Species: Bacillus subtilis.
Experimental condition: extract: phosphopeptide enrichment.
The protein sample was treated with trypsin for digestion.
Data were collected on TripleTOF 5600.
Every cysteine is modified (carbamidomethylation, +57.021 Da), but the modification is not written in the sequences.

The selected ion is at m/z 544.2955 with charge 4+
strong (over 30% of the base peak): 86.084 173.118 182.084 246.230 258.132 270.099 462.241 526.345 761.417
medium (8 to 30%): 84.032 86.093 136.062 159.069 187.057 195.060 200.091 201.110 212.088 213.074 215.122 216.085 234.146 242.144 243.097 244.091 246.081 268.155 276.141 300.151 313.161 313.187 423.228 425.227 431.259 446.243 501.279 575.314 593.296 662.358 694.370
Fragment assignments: {"462.241": "y3+ +WEK", "575.314": "y4+ +I", "662.358": "y5+ +S", "761.417": "y6+ +V", "313.187": "b3+ +QAI", "423.228": "b4-H2O+"}
Candidate: QAIQSTTIAGETVIVSIWEK [90%]
Modifications: none | Molecular formula: C97H160N24O32 | Precursor mass error: -4.7 ppm | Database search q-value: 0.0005 | Protein: (R,R)-butanediol dehydrogenase (bdhA, O34788) | Position in protein: 252-271 | Organism: Bacillus subtilis | Measured neutral mass: 2173.153 Da